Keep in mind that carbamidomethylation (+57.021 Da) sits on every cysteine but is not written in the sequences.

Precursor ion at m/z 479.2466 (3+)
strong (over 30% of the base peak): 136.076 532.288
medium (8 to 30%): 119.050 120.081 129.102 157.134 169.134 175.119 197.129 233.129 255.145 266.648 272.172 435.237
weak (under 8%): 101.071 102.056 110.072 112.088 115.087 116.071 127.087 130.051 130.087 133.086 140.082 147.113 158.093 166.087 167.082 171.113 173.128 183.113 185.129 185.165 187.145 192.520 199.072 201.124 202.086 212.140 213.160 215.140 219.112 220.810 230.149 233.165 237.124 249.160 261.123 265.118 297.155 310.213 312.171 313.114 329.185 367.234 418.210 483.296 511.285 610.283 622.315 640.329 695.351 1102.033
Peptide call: PVLGGSETYPYPR
Conf.: near certain
Modifications: none
Molecular formula: C66H98N16O20
Calculated monoisotopic mass: 1434.7143 Da
Precursor mass error: +2.5 ppm
Cleavages seen: 10 of 12
What each peak is:
imm. Y 136.076
y4 532.288
y2-NH3 255.145
a2 169.134
b2 197.129
y2 272.172
y1 175.119
int(YP-CO) 233.129
y3 435.237
y4(2+) 266.648
imm. E 102.056
b3 310.213
int(YP) 261.123
int(VL-CO) 185.165
y1-NH3 158.093
int(LG) 171.113
int(TY) 265.118
y3-NH3 418.210
int(TY-CO) 237.124
y5 695.351
b6 511.285
imm. R-NH3 112.088
b7 640.329
b7-H2O 622.315
b4 367.234
int(VL) 213.160
a6 483.296

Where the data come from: The peptides result from digestion with trypsin. Fragmented by HCD.